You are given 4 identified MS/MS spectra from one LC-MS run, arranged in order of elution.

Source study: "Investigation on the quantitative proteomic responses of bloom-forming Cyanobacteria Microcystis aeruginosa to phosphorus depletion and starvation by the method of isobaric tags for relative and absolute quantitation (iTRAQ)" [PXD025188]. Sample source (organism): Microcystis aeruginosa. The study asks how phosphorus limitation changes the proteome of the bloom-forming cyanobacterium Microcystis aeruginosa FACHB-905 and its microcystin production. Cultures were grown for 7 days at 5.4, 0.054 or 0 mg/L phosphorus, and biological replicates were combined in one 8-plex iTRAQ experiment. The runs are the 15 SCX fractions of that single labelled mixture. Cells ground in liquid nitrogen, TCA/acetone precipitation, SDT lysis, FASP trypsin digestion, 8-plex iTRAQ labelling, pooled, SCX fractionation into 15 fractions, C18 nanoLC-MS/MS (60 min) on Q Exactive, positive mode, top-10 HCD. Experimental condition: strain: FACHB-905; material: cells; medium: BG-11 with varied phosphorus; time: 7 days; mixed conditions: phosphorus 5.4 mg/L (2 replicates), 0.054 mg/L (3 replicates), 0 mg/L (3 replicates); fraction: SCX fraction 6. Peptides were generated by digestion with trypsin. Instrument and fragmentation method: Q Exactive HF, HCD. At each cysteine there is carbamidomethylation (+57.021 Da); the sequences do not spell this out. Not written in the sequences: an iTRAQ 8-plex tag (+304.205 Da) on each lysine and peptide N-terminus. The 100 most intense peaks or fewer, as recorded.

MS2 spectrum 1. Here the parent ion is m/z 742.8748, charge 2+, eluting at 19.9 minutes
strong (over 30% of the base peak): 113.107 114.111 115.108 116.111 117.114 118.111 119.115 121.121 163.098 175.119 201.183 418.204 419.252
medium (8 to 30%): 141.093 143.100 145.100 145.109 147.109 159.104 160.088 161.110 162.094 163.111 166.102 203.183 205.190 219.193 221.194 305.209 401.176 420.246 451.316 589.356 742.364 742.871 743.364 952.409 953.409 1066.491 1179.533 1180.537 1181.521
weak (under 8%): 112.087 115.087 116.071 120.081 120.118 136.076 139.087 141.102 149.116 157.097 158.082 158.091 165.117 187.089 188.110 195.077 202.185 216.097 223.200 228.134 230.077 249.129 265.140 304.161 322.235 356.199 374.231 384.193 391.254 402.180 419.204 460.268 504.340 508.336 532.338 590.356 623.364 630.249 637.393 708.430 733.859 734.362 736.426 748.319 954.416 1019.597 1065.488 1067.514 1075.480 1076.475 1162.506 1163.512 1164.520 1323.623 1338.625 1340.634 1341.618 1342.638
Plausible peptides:
1. NLGFTNDNER with an M+1 precursor | very strong, 99%
Taxon: Microcystis aeruginosa; Observed mass: 1483.735 Da (M+1 peak)
Matched peaks: y1 = 175.119; y2 = 304.161; y3 = 418.204; y6 = 748.319; y8 = 952.409; y9 = 1065.488; b1 = 419.252; b2 = 532.338; b3 = 589.356; b4 = 736.426; y1-NH3 = 158.091; y3-NH3 = 401.176; y5-NH3 = 630.249; a1 = 391.254; a2 = 504.340; a4 = 708.430; precursor-NH3^2 = 733.859; imm(R-NH3) = 112.087; reporter ion = 113.107; reporter ion = 114.111; reporter ion = 115.108; reporter ion = 116.111; reporter ion = 117.114; reporter ion = 118.111; reporter ion = 119.115; reporter ion = 120.118; reporter ion = 121.121; y3-NH3 isotope = 402.180; y3 isotope = 419.204; b3 isotope = 590.356; precursor-NH3^2 isotope = 734.362; y8 isotope = 953.409; y8 2nd isotope = 954.416; y9 isotope = 1066.491

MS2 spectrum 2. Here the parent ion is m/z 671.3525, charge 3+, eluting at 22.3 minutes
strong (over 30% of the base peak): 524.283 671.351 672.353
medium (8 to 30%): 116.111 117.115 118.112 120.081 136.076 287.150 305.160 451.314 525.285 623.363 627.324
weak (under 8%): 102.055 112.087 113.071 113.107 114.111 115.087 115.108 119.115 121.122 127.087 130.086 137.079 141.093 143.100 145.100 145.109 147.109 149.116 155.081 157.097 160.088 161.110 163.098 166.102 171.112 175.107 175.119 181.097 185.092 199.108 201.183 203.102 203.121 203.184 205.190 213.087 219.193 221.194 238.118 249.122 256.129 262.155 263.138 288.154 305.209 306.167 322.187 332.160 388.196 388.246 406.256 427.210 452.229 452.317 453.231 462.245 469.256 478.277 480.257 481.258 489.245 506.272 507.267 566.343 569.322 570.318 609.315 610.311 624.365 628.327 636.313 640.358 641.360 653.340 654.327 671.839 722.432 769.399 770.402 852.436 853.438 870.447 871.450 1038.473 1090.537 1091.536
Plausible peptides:
1. TYAETYGPTVGDK with an M+2 precursor | strong, 90%
Taxon: Microcystis aeruginosa; Observed mass: 2011.036 Da (M+2 peak)
Matched peaks: y1 = 451.314; y2 = 566.343; y3 = 623.363; y4 = 722.432; b1 = 406.256; b2 = 569.322; b3 = 640.358; b4 = 769.399; b5 = 870.447; b7 = 1090.537; b5-H2O = 852.436; imm(E) = 102.055; imm(Y) = 136.076; whole tag = 305.209; reporter ion = 113.107; reporter ion = 114.111; reporter ion = 115.108; reporter ion = 116.111; reporter ion = 117.115; reporter ion = 118.112; reporter ion = 119.115; reporter ion = 121.122; imm(Y) isotope = 137.079; y1 isotope = 452.317; y3 isotope = 624.365; b3 isotope = 641.360; b4 isotope = 770.402; b5-H2O isotope = 853.438; b5 isotope = 871.450; b7 isotope = 1091.536

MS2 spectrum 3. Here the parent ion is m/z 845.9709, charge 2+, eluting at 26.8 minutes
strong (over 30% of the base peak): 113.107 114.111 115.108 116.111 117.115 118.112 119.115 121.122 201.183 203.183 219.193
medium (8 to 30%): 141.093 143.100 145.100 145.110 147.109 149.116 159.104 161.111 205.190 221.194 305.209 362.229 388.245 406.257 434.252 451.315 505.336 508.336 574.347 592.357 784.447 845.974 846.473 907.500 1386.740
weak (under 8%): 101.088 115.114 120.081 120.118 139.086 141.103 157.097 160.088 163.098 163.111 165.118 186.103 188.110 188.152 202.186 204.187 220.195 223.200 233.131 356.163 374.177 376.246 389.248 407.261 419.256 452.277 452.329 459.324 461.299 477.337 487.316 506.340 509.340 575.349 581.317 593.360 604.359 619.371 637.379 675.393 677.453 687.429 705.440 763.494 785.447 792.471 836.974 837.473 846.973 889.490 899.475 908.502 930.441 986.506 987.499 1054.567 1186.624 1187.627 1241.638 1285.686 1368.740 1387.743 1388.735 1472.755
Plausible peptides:
1. TVSLSDFQ[Deamidated]GK | very strong, 99%
Taxon: Microcystis aeruginosa; Observed mass: 1689.927 Da
Matched peaks: y1 = 451.315; y2 = 508.336; y3 = 637.379; y4 = 784.447; y5 = 899.475; y6 = 986.506; y8 = 1186.624; y9 = 1285.686; b1 = 406.257; b3 = 592.357; b4 = 705.440; b5 = 792.471; b6 = 907.500; b7 = 1054.567; y3-H2O = 619.371; b2-H2O = 487.316; b3-H2O = 574.347; b4-H2O = 687.429; b6-H2O = 889.490; a2 = 477.337; precursor-H2O^2 = 836.974; precursor^2 = 845.974; whole tag = 305.209; reporter ion = 113.107; reporter ion = 114.111; reporter ion = 115.108; reporter ion = 115.114; reporter ion = 116.111; reporter ion = 117.115; reporter ion = 118.112; reporter ion = 119.115; reporter ion = 120.118; reporter ion = 121.122; b1 isotope = 407.261; y2 isotope = 509.340; b3-H2O isotope = 575.349; b3 isotope = 593.360; y4 isotope = 785.447; precursor-H2O^2 isotope = 837.473; precursor^2 isotope = 846.473; precursor^2 2nd isotope = 846.973; b6 isotope = 908.502; y8 isotope = 1187.627

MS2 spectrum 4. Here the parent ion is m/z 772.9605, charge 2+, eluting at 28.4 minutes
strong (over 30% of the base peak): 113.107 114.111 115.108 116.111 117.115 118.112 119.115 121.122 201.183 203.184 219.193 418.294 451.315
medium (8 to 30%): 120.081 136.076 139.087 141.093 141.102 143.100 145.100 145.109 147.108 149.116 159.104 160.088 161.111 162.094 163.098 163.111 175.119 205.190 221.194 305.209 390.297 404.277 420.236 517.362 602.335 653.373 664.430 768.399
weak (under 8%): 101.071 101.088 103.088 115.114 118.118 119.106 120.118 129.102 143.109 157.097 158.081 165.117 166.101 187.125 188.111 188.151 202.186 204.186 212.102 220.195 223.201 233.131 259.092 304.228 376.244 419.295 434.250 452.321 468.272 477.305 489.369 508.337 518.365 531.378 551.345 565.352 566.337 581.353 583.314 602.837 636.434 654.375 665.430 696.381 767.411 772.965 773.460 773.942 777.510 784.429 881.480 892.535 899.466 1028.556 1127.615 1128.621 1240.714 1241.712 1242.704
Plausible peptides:
1. IVFIN[Deamidated]SDK | very strong, 99%
Taxon: Microcystis aeruginosa; Observed mass: 1543.906 Da
Matched peaks: y1 = 451.315; y2 = 566.337; y3 = 653.373; y4 = 768.399; y5 = 881.480; y6 = 1028.556; y7 = 1127.615; b1 = 418.294; b2 = 517.362; b3 = 664.430; b4 = 777.510; b5 = 892.535; a1 = 390.297; a2 = 489.369; a3 = 636.434; whole tag = 305.209; reporter ion = 113.107; reporter ion = 114.111; reporter ion = 115.108; reporter ion = 115.114; reporter ion = 116.111; reporter ion = 117.115; reporter ion = 118.112; reporter ion = 118.118; reporter ion = 119.106; reporter ion = 119.115; reporter ion = 120.118; reporter ion = 121.122; b1 isotope = 419.295; y1 isotope = 452.321; b2 isotope = 518.365; y3 isotope = 654.375; b3 isotope = 665.430; y7 isotope = 1128.621